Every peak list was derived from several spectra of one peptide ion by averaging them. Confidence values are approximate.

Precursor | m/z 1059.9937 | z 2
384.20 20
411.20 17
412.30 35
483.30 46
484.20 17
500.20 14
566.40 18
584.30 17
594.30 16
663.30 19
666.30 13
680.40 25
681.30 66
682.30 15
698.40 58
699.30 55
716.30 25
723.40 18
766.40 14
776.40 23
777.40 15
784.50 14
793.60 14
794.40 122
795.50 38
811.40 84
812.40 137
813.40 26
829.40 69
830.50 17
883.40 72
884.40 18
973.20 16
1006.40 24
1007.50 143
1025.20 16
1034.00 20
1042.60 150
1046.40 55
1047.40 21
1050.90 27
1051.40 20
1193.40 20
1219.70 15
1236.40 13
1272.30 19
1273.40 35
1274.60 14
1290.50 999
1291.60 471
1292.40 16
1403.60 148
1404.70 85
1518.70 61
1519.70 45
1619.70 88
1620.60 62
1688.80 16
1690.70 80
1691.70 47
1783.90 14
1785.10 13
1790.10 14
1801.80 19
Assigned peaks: 411.20 b4-H2O | 412.30 b4-NH3 | 483.30 b5-NH3 | 484.20 b5-NH3 M+1 | 500.20 b5 | 594.30 y5 | 698.40 b7-H2O | 716.30 b7 | 811.40 b8-H2O | 812.40 b8-NH3 | 813.40 b8-NH3 M+1 | 829.40 b8 | 830.50 b8 M+1 | 883.40 y7 | 884.40 y7 M+1 | 1046.40 y8 | 1047.40 y8 M+1 | 1050.90 prec-H2O 2+ | 1193.40 y9 | 1290.50 y10 | 1291.60 y10 M+1 | 1403.60 y11 | 1404.70 y11 M+1 | 1518.70 y12 | 1519.70 y12 M+1 | 1619.70 y13 | 1620.60 y13 M+1 | 1690.70 y14 | 1691.70 y14 M+1 | 1801.80 b15
Candidates: {"QSNVATDIPFYC[Carbamidomethyl]EYINGK": 0.99}
Chemical formula: C94H139N23O31S
Protein match: Putative hydro-lyase C5H10.01 (SPAC5H10.01, Q09674)
Residues: 117-134
Species: Schizosaccharomyces pombe

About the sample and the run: The sample analysed here came from Schizosaccharomyces pombe. The peptide ions were fragmented by CID. Low-resolution MS/MS; allow 0.5 m/z on fragment masses.